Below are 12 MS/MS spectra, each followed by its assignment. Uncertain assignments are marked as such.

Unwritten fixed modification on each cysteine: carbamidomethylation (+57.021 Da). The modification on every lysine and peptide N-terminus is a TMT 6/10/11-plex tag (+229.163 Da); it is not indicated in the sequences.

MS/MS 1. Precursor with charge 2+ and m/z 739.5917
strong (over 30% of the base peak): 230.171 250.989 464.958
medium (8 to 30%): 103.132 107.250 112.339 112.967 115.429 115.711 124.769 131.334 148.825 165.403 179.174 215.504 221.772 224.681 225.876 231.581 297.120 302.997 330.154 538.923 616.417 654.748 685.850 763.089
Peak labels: -
Proposed peptide: unknown

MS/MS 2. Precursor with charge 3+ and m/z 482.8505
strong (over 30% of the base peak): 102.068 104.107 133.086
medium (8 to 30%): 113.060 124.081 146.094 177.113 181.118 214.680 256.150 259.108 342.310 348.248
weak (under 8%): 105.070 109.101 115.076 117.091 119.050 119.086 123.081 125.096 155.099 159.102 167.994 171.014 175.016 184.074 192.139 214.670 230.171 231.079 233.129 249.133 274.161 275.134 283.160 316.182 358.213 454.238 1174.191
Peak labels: -
Proposed peptide: unknown

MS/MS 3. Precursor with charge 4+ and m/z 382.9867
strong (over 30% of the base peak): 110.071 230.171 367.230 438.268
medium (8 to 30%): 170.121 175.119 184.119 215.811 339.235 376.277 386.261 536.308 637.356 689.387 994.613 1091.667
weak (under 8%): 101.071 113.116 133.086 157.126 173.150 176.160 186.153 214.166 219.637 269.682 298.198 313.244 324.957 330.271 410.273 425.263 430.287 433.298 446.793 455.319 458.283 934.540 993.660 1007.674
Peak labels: 376.277 = y1 +K, 536.308 = y2 +C, 637.356 = y3 +T, 994.613 = y4 +K, 1091.667 = y5 +P, 367.230 = b1 +H, 184.119 = b1²⁺, 438.268 = b2 +A, 219.637 = b2²⁺, 446.793 = b4²⁺ +PK, 298.198 = b4³⁺, 339.235 = a1, 410.273 = a2, 455.319 = int PK, 110.071 = immonium H, 230.171 = tag ion
Proposed peptide: HAPKTCK - highly likely, 95%
Formula: C59[13C]12H120N15[15N]3O16S
Bond coverage: 6 of 6
Order taken from the database: none

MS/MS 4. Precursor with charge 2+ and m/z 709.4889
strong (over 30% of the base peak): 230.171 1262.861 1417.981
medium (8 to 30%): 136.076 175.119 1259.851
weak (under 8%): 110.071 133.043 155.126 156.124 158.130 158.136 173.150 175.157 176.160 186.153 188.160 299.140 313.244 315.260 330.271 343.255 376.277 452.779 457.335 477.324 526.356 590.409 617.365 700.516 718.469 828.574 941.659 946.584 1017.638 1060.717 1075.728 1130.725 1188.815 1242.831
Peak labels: 376.277 = y1 +K, 477.324 = y2 +T, 590.409 = y3 +L, 718.469 = y5 +AG, 1075.728 = y6 +K, 343.255 = b1 +I, 700.516 = b2 +K, 828.574 = b4 +AG, 941.659 = b5 +L, 315.260 = a1, 1417.981 = prec, 230.171 = tag ion
Proposed peptide: IKAGLTK - less likely, 35%; alternatively KIAGLTK - less likely, 15%; alternatively something else - about even, 50%
These differ by one swap of neighbours.

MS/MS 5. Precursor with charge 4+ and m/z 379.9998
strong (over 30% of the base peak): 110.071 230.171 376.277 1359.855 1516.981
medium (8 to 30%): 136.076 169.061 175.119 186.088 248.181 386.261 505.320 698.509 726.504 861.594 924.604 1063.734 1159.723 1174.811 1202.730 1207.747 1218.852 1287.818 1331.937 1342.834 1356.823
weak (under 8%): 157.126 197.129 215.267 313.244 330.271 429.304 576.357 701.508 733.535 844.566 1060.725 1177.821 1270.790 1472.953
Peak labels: 376.277 = y1 +K, 505.320 = y2 +E, 576.357 = y3 +A, 726.504 = b2-NH3, 924.604 = b4-NH3, 1516.981 = prec, 230.171 = tag ion
Proposed peptide: KRPTAEK - more likely than not, 70%; alternatively something else - less likely, 30%

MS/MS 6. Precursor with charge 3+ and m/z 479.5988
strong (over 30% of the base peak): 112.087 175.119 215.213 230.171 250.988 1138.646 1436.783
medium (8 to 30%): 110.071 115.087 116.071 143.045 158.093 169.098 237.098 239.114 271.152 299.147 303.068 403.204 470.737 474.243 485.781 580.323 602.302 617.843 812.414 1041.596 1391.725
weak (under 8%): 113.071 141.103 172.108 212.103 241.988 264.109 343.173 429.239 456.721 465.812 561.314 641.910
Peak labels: -
Proposed peptide: none found

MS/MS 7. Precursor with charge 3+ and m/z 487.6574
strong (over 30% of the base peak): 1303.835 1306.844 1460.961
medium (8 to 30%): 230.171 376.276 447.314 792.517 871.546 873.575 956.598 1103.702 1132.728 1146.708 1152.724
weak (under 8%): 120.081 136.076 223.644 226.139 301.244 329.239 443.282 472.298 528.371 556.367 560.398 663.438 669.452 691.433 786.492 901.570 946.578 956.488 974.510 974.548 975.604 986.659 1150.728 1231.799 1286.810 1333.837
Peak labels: -
Proposed peptide: none found

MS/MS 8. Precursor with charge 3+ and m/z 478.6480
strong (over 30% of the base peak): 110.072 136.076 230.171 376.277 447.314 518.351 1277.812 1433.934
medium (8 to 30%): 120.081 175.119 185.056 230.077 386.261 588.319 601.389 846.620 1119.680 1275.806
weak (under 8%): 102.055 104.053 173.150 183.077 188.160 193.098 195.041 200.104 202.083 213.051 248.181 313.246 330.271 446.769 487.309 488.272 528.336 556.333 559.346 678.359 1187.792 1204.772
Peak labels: -
Proposed peptide: unidentified

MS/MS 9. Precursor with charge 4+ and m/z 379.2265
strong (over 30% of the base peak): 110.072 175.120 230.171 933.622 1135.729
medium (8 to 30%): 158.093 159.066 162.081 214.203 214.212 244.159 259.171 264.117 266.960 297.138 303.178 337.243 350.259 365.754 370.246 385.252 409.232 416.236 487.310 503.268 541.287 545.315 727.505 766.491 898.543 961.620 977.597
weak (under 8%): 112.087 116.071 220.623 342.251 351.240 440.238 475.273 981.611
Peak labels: 175.120 = y1 +R, 303.178 = y2 +Q, 440.238 = y3 +H, 220.623 = y3²⁺, 158.093 = y1-NH3, 110.072 = immonium H, 112.087 = immonium R-NH3, 230.171 = tag ion
Proposed peptide: KSGLTEHQR - less likely, 35%; alternatively something else - more likely than not, 65%

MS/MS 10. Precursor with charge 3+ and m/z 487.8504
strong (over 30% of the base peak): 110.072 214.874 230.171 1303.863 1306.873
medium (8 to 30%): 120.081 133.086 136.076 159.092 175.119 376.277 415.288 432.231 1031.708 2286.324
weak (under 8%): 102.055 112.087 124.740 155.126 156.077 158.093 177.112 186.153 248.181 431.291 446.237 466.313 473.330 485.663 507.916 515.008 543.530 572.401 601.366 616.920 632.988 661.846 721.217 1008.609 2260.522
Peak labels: -
Proposed peptide: none found

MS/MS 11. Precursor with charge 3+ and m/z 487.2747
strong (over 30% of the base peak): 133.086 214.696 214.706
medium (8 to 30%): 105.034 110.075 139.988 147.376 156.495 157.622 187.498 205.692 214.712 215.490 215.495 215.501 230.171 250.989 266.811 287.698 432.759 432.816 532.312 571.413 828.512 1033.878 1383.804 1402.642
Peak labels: -
Proposed peptide: unknown

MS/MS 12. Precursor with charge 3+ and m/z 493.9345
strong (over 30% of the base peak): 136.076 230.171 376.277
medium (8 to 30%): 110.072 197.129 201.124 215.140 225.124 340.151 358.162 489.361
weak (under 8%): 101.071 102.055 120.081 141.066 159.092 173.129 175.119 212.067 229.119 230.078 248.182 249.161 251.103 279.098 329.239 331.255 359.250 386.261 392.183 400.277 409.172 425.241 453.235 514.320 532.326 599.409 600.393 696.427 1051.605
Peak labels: -
Proposed peptide: unknown

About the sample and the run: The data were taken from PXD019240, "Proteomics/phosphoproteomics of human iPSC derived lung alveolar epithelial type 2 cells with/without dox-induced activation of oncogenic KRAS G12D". Species: Homo sapiens. The peptides come from proteins digested with trypsin. MS/MS acquired on Q Exactive HF-X. Fragment m/z values are singly charged equivalents where a charge could be assigned, and as recorded otherwise.